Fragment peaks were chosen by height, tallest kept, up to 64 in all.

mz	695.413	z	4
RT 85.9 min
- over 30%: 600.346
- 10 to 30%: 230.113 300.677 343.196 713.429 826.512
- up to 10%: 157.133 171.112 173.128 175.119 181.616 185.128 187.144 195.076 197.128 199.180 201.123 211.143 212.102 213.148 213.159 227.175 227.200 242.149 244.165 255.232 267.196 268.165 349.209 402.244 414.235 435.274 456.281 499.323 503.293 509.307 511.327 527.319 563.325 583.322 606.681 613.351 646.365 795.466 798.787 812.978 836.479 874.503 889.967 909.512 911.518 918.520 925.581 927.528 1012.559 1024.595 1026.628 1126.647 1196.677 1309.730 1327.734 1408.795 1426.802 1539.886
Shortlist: {"TQLLAPNAAKKVMATITTVLLPTLNR": "90%"}
Modifications: none | Chemical formula: C124H220N34O35S | Calculated mass: 2777.6201 Da | Explained intensity: 73% | Bond coverage: 12 of 25 | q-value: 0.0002 | Protein's organism: Drosophila melanogaster
Labelled peaks: 175.119 is y1 +R, 402.244 is y3 +LN, 503.293 is y4 +T, 600.346 is y5 +P, 300.677 is y5^2, 713.429 is y6 +L, 826.512 is y7 +L, 925.581 is y8 +V, 1026.628 is y9 +T, 230.113 is b2 +TQ, 343.196 is b3 +L, 456.281 is b4 +L, 527.319 is b5 +A, 927.528 is b18^2, 583.322 is y5-NH3, 812.978 is y15-H2O^2, 212.102 is b2-H2O, 509.307 is b5-H2O, 918.520 is b18-H2O^2, 1024.595 is b20-H2O^2, 499.323 is a5, 157.133 is internal-LA-CO, 173.128 is internal-TV-CO, 185.128 is internal-LA, 199.180 is internal-LL-CO, 201.123 is internal-TV, 211.143 is internal-LP, 213.159 is internal-VL, 227.175 is internal-LL, 242.149 is internal-QL

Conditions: The origin of the sample is Drosophila melanogaster. Experimental condition: material: ovary; genotype: transgenic Zucchini-TurboID; treatment: bait: Zucchini-TurboID; extract: streptavidin-enriched biotinylated peptides. The enzyme used for digestion was trypsin. Recorded with HCD fragmentation (instrument: Orbitrap Eclipse).